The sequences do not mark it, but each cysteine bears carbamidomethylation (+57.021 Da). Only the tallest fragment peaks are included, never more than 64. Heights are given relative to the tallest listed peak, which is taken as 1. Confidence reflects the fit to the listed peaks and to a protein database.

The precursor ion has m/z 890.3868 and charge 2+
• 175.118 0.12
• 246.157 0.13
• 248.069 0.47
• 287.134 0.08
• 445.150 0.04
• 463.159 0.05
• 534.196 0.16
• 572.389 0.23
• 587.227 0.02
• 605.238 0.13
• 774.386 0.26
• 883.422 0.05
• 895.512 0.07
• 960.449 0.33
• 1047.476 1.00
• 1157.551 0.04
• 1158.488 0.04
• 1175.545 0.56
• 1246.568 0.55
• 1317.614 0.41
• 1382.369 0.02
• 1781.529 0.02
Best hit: SCSQAAQSADSGQQQAR - very high
Mods: only the fixed ones
Molecular formula: C66H110N26O30S
Monoisotopic mass: 1778.7602 Da
Share of listed intensity explained: 90%
Cleavages seen: 9 of 16
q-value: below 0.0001
Source protein: Methyl-accepting chemotaxis transducer (PP_0584, Q88QB0)
Position in protein: 424-440
Species: Pseudomonas putida
Precursor neutral mass: 1778.759 Da
Order taken from the database: S1-C2, S3-Q4, A9-D10, S11-Q15
What each peak is: 175.118 [y1]; 246.157 [y2]; 248.069 [b2]; 287.134 [internal SQA]; 445.150 [b4-H2O]; 463.159 [b4]; 534.196 [b5]; 587.227 [b6-H2O]; 605.238 [b6]; 774.386 [y7]; 960.449 [y9]; 1047.476 [y10]; 1175.545 [y11]; 1246.568 [y12]; 1317.614 [y13]

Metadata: The material is from Pseudomonas putida KT2440. Proteins were subjected to digestion with trypsin. Source instrument: LTQ Orbitrap XL.